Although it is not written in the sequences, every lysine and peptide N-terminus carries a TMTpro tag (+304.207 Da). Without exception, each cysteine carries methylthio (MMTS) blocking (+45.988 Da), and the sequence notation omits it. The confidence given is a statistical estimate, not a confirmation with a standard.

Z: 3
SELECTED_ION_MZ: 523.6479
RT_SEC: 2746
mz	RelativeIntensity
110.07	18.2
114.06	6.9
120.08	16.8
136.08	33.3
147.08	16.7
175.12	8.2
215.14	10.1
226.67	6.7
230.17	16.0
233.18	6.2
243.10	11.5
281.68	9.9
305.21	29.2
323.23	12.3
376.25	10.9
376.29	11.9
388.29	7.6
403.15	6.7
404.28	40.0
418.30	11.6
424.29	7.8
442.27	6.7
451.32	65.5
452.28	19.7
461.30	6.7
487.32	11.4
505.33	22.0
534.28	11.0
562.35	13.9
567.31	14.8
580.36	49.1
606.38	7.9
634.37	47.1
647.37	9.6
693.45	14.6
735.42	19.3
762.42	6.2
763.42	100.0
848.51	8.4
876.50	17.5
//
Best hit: VTEEILEK, probability 99%
Calculated mass: 1567.9318 Da; Error: -6.3 ppm; Matched intensity: 62%; Bonds covered: 7 of 7; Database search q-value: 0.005
Peak identities:
281.68 → y2-H2O(2+)
305.21 → tag ion
376.29 → a1
404.28 → b1
451.32 → y1
487.32 → b2-H2O
505.33 → b2
562.35 → y2-H2O
580.36 → y2
606.38 → a3
634.37 → b3
693.45 → y3
735.42 → a4
763.42 → b4
848.51 → a5
876.50 → b5

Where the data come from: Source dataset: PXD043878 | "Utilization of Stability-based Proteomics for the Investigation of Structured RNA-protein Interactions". Sampled organism(s): Homo sapiens. Sample details: strain: LNCaP; material: nuclear lysate. Proteins were subjected to digestion with trypsin. These are HCD spectra acquired on Orbitrap Exploris 480.